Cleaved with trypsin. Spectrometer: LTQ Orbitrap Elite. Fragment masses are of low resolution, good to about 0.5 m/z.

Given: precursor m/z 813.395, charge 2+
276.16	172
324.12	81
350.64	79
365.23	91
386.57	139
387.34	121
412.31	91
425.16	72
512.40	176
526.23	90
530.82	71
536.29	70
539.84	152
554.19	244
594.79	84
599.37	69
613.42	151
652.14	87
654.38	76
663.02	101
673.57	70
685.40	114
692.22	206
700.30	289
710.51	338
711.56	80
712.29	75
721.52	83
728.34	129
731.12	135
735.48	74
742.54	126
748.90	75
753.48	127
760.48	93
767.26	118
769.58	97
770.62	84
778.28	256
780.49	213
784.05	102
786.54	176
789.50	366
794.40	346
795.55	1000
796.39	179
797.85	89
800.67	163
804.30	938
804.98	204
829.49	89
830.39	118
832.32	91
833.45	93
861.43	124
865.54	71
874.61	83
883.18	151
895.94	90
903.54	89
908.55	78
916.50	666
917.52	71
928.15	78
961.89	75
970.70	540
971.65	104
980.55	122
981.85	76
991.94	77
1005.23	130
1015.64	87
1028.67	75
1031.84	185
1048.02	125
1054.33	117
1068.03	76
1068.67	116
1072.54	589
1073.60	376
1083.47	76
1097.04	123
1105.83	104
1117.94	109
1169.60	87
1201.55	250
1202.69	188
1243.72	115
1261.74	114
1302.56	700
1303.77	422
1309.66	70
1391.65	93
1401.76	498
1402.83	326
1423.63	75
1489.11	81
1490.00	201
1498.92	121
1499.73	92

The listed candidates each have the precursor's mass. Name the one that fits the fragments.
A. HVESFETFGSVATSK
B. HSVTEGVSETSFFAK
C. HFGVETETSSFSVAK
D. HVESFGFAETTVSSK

HSVTEGVSETSFFAK, listed as B. How many b and y ions does each candidate match? 3 for A, 20 for B, 3 for C and 3 for D.

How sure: very strong
What each peak is:
- b3, 324.12
- y3, 365.23
- b4, 425.16
- y4, 512.40
- a5, 526.23
- b5-H2O, 536.29
- b5, 554.19
- y5, 599.37
- y6, 700.30
- b7, 710.51
- b7 13C, 711.56
- prec-H2O++, 804.30
- y7, 829.49
- b9-H2O, 908.55
- y8, 916.50
- y8 13C, 917.52
- y9, 1015.64
- y10, 1072.54
- y10 13C, 1073.60
- y11, 1201.55
- y11 13C, 1202.69
- b12, 1261.74
- y12, 1302.56
- y13, 1401.76
- y13 13C, 1402.83